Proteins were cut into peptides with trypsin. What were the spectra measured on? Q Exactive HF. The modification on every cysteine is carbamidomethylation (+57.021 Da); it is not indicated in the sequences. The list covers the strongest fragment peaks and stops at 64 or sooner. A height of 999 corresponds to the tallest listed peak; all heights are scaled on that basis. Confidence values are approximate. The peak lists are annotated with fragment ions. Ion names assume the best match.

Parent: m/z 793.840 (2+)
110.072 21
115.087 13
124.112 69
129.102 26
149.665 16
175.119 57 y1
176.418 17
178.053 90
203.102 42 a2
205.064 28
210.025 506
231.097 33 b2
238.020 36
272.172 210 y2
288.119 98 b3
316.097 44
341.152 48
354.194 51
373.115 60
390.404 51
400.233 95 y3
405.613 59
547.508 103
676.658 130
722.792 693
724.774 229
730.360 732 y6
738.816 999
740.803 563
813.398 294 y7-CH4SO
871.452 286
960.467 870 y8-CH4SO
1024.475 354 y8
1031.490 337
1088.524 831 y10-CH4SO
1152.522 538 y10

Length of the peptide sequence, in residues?
A total of 14 residues.

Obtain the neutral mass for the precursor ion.
1585.665 Da, the result of (m/z minus 1.00728) times 2.

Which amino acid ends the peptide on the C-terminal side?
R, arginine.

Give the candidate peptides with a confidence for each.
TEGM[+15.9949]GAFM[+15.9949]SGWQPR [very strong]